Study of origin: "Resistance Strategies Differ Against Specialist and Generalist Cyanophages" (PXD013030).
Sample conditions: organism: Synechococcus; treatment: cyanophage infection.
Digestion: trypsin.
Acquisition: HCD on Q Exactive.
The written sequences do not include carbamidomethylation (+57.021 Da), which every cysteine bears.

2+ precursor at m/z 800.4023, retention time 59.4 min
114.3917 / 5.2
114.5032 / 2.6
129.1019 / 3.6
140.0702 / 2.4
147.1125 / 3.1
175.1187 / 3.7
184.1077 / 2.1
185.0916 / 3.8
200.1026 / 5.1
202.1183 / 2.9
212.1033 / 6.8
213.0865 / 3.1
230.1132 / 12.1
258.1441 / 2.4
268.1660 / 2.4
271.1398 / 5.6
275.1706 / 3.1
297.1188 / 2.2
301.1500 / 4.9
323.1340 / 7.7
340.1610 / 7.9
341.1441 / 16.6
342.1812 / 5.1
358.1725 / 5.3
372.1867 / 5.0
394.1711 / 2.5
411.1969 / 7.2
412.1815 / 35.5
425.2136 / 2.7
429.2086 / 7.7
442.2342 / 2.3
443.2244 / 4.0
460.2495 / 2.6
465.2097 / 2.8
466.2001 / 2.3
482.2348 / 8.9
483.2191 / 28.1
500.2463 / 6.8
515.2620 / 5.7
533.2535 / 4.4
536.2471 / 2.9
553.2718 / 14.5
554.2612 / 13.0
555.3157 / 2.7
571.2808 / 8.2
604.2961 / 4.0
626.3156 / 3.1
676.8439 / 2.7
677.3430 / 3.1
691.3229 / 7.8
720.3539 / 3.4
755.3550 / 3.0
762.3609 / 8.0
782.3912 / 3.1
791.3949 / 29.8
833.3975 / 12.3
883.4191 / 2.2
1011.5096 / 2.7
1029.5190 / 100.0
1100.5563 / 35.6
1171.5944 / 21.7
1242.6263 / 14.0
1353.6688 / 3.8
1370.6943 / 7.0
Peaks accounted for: y1-H2O 129.1019, y1 147.1125, QA internal 200.1026, a2 202.1183, b2-H2O 212.1033, b2-NH3 213.0865, b2 230.1132, y2-NH3 258.1441, APV internal 268.1660, QAA internal 271.1398, y2 275.1706, TQA internal 301.1500, b3-H2O 340.1610, b3-NH3 341.1441, b3 358.1725, TQAA internal 372.1867, b4-H2O 411.1969, b4-NH3 412.1815, b4 429.2086, b5-H2O 482.2348, b5-NH3 483.2191, b5 500.2463, y10^2+ 515.2620, y4 533.2535, b6-H2O 553.2718, b6-NH3 554.2612, b6 571.2808, y5 604.2961, y14-H2O^2+ 676.8439, y14-H2O^2+ M+1 677.3430, y6 691.3229, y7 762.3609, prec-H2O^2+ 791.3949, y8 833.3975, y10-H2O 1011.5096, y10 1029.5190, y11 1100.5563, y12 1171.5944, y13 1242.6263, y14-NH3 1353.6688, y14 1370.6943
Peptide call: QTQAAAPVAASAEEQK (99%)
Share of listed intensity explained: 87%
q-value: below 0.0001
Order not fixed by the main ion series: Q1-T2, P7-V8